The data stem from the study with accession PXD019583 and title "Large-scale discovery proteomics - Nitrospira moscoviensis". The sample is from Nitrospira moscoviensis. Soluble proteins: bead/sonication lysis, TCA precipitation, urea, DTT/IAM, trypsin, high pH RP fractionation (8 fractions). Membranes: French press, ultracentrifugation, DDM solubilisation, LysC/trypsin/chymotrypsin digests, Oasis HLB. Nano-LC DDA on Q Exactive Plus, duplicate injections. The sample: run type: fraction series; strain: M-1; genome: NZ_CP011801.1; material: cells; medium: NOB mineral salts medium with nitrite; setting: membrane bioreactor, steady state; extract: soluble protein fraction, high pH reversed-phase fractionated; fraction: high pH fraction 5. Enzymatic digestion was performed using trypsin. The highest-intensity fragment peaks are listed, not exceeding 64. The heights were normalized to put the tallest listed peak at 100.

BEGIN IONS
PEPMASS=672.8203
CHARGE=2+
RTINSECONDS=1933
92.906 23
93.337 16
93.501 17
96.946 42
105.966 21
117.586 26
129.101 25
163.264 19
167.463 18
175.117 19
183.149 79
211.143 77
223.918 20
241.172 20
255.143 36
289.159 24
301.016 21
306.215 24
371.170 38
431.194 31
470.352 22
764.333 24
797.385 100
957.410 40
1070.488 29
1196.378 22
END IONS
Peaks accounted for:
  175.12 y1
  289.16 y2
  764.33 y6
  431.19 y7++
  211.14 b2
  797.39 y7-CH4SO
  957.41 y8-CH4SO
  306.22 b3-H2O
  183.15 a2
  371.17 internal-PLC[Carbamidomethyl]
Candidate: LPLC[Carbamidomethyl]PM[Oxidation]AQENR
P(correct): 0.99
Molecular formula: C55H93N17O18S2
Precursor mass error: -4.9 ppm
Share of listed intensity explained: 55%
Bonds covered: 5 of 10
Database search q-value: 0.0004
Residues the ladder does not order: L1-P2, L3-C4, M6-E9